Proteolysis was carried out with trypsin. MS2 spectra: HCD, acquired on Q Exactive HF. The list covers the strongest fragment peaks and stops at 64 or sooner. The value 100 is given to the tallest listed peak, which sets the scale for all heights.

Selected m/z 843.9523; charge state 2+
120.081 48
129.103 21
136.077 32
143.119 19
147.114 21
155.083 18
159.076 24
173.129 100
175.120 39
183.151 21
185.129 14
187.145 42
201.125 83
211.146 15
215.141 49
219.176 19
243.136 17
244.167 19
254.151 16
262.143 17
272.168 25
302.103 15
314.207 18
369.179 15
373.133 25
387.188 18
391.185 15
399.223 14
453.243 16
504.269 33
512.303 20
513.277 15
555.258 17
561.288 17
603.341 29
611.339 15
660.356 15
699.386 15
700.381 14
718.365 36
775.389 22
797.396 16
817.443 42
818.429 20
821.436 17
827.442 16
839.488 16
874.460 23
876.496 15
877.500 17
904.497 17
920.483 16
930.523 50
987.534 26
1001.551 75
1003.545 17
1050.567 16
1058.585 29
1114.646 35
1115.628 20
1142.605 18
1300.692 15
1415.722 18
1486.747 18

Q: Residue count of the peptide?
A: Number of residues: 15.

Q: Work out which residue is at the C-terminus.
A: K, lysine.

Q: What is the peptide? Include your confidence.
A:
- SLADE[Carbamidomethyl]LALVDVLEDK	very likely

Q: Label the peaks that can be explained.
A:
  129.103 y(1)-H2O
  147.114 y(1)
  173.129 a(2)
  185.129 internal-LA
  201.125 b(2)
  215.141 internal-LE-CO
  243.136 internal-LE
  244.167 a(3)
  254.151 b(3)-H2O
  262.143 y(2)
  302.103 internal-DE[Carbamidomethyl]
  369.179 b(4)-H2O
  387.188 b(4)
  391.185 y(3)
  399.223 internal-ALVD
  504.269 y(4)
  603.341 y(5)
  718.365 y(6)
  817.443 y(7)
  930.523 y(8)
  1001.551 y(9)
  1114.646 y(10)
  1300.692 y(11)
  1415.722 y(12)
  1486.747 y(13)

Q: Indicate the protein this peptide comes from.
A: L-lactate dehydrogenase B chain (LDHB, P07195), residues 44 to 58.